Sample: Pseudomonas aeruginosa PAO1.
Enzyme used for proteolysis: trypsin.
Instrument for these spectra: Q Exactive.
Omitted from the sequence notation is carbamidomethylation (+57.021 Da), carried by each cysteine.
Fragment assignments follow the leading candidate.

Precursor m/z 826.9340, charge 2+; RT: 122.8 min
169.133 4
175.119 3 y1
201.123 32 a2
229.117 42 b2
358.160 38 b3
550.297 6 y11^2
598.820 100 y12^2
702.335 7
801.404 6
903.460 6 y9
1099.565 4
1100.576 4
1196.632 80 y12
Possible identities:
1. DLEVPPVNASQALSGR (probable)
Explained intensity: 92%; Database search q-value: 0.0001; From protein: P-type Cu(2+) transporter (PA3920, Q9HX93); Location: 538-553; Species: Pseudomonas aeruginosa; Residues the ladder does not order: D1-L2, P6-V7, N8-G15